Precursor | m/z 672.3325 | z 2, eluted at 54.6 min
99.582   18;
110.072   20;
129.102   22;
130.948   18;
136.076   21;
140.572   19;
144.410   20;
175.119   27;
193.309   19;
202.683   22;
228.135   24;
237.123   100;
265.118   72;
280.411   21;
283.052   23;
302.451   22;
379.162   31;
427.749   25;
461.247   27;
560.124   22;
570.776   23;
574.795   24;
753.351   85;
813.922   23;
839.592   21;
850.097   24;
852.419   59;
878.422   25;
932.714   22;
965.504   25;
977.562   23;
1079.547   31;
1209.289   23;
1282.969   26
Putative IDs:
1. TYNIVYEQASR: 99%
Chemical formula: C59H90N16O20 | Theoretical neutral mass: 1342.6517 Da | Share of listed intensity explained: 50% | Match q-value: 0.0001 | Order not fixed by the main ion series: T1-Y2, Y6-E7, Q8-S10
Matched peaks:
y1: 175.119
y4: 461.247
y6: 753.351
y7: 852.419
y8: 965.504
y9: 1079.547
b2: 265.118
b3: 379.162
a2: 237.123
int NI: 228.135
imm(Y): 136.076

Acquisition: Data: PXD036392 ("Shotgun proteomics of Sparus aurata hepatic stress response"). Organism(s): Sparus aurata. Peptides were generated by digestion with trypsin. Acquisition instrument: Q Exactive.